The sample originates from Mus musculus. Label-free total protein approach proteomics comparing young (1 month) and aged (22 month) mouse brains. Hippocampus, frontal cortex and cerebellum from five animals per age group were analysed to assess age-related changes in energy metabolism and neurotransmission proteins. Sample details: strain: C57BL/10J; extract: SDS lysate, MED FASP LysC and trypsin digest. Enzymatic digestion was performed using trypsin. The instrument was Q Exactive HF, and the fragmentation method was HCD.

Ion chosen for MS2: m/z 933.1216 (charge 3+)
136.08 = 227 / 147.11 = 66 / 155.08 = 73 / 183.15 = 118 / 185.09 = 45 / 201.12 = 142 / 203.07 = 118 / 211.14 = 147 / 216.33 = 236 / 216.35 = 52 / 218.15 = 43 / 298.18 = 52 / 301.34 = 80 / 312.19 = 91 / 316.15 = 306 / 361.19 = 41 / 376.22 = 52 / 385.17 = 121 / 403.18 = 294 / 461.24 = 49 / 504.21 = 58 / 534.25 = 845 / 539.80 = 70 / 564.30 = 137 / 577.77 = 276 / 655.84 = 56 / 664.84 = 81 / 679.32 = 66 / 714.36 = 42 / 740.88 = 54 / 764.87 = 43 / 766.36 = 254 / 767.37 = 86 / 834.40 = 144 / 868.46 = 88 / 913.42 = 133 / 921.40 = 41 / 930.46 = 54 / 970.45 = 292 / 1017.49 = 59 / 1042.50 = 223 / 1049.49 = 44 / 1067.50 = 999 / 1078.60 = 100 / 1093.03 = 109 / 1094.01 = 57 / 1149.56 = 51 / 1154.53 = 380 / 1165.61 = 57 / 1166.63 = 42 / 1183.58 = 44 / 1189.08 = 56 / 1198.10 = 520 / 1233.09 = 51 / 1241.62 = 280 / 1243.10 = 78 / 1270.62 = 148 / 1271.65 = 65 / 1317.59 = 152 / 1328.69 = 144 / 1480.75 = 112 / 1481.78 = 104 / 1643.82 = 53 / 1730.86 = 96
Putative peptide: SDISPLTPRESSPLYSPGFSDSTSAAK (near certain, 99%)
Formula: C121H189N31O45
Calculated mass: 2796.3454 Da
Error: -0.9 ppm
Matched intensity: 81%
Source protein: Microtubule-associated protein 1B (Map1b, P14873)
Residues: 1778-1804
Taxon: Mus musculus
Neutral mass: 2796.343 Da
Residues the ladder does not order: S1-D2, P8-S11, P13-L14, S22-T23, S24-A25
Ions assigned:
136.08 = 227 = Y immonium / 147.11 = 66 = y1 / 155.08 = 73 = int. PG / 183.15 = 118 = int. PL-CO / 185.09 = 45 = int. SP / 201.12 = 142 = y2-NH3 / 203.07 = 118 = b2 / 211.14 = 147 = int. PL / 216.33 = 236 = ? / 216.35 = 52 = ? / 218.15 = 43 = y2 / 298.18 = 52 = int. ISP / 301.34 = 80 = ? / 312.19 = 91 = int. PLT / 316.15 = 306 = b3 / 361.19 = 41 = ? / 376.22 = 52 = y4 / 385.17 = 121 = b4-H2O / 403.18 = 294 = b4 / 461.24 = 49 = int. SPLY / 504.21 = 58 = int. PGFSD / 534.25 = 845 = y11^2 / 539.80 = 70 = ? / 564.30 = 137 = y6 / 577.77 = 276 = y12^2 / 655.84 = 56 = ? / 664.84 = 81 = ? / 679.32 = 66 = y7 / 714.36 = 42 = b7 / 740.88 = 54 = b14^2 / 764.87 = 43 = ? / 766.36 = 254 = y8 / 767.37 = 86 = ? / 834.40 = 144 = ? / 868.46 = 88 = ? / 913.42 = 133 = y9 / 921.40 = 41 = ? / 930.46 = 54 = ? / 970.45 = 292 = y10 / 1017.49 = 59 = ? / 1042.50 = 223 = y20^2 / 1049.49 = 44 = y11-H2O / 1067.50 = 999 = y11 / 1078.60 = 100 = ? / 1093.03 = 109 = y21^2 / 1094.01 = 57 = ? / 1149.56 = 51 = y22^2 / 1154.53 = 380 = y12 / 1165.61 = 57 = ? / 1166.63 = 42 = ? / 1183.58 = 44 = b11 / 1189.08 = 56 = y23-H2O^2 / 1198.10 = 520 = y23^2 / 1233.09 = 51 = y24-NH3^2 / 1241.62 = 280 = y24^2 / 1243.10 = 78 = ? / 1270.62 = 148 = b12 / 1271.65 = 65 = ? / 1317.59 = 152 = y13 / 1328.69 = 144 = ? / 1480.75 = 112 = b14 / 1481.78 = 104 = ? / 1643.82 = 53 = b15 / 1730.86 = 96 = b16